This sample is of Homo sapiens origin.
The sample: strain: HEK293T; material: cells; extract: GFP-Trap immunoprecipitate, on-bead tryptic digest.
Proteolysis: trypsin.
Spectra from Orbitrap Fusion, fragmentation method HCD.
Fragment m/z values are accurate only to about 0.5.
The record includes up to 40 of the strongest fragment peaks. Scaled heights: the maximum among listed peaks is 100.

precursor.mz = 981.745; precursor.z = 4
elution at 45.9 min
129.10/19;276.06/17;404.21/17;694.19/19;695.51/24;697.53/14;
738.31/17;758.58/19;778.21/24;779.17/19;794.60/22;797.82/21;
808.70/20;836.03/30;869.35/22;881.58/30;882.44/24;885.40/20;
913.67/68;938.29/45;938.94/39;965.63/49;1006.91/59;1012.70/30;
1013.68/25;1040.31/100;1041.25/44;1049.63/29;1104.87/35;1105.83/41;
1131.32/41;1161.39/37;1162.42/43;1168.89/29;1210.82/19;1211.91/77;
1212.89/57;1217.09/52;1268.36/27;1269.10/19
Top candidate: M(+15.99)QQENMKPQEQLTLEPYERDHAVVVGVYRPPPK selected as M+1, good, 85%
PTMs: oxidation on M1
Cleavages seen: 16 of 32
Protein: rRNA 2'-O-methyltransferase fibrillarin (FBL, P22087)
Location: 286-318
Species: Homo sapiens
Observed mass: 3922.951 Da (M+1 peak)
Residues whose order the peaks leave open: M1-Q2, E4-M6, P8-Q11, P16-R19, G26-K33
Annotated peaks:
ion	m/z
y1-H2O+	129.10
b2+	276.06
b3+	404.21
b6+	778.21
b19+++	797.82
b20+++	836.03
b21+++	881.58
y8+	913.67
b23+++	938.29
y26+++	1006.91
y9+	1012.70
y18++	1040.31
y27+++	1049.63
y19++	1104.87
b9+ or y29+++	1131.32
y20++	1161.39
y11+	1210.82
y21++	1211.91
y31+++	1217.09
y22++	1268.36